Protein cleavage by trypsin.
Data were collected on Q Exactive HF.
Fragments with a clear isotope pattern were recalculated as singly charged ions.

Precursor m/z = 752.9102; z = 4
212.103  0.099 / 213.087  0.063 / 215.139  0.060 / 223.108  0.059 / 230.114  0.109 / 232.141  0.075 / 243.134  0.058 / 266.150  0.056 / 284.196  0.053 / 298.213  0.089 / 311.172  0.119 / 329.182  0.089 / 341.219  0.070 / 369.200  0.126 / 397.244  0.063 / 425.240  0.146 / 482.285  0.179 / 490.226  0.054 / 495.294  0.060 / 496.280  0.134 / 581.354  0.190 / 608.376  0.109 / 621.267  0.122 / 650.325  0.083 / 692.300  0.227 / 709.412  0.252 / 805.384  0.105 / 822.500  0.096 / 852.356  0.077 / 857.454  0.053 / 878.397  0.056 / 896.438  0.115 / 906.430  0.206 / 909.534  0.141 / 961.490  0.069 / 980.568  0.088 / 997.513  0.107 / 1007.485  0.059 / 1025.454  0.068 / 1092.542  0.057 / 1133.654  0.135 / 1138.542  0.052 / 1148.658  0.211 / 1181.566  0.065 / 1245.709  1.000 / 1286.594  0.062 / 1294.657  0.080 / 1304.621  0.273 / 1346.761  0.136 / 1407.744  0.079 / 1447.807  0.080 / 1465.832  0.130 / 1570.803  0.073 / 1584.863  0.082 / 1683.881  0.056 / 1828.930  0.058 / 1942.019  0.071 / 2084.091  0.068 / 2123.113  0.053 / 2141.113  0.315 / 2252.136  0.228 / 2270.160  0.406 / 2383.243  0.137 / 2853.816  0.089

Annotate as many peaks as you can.
232.14 y2, 369.20 y3, 482.29 y4, 581.35 y5, 709.41 y6, 822.50 y7, 909.53 y8, 980.57 y9, 1148.66 y11, 1245.71 y12, 1346.76 y13, 1447.81 y14, 1584.86 y15, 857.45 y16++, 1828.93 y17, 1942.02 y18, 2084.09 y20, 2141.11 y21, 2270.16 y22, 2383.24 y23, 230.11 b2, 329.18 b3, 2123.11 y21-H2O, 2252.14 y22-H2O, 212.10 b2-H2O, 213.09 b2-NH3, 311.17 b3-H2O, 425.24 b4-NH3, 495.29 b5-H2O, 496.28 b5-NH3, 608.38 b6-H2O, 1407.74 b14-NH3, 215.14 IE-CO internal, 243.13 IE internal, 266.15 PPA internal, 284.20 VIA internal, 298.21 IAL internal, 341.22 LQV internal

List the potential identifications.
QTVIALIEGAALDEHTTPPAASLQVLHGR 0.99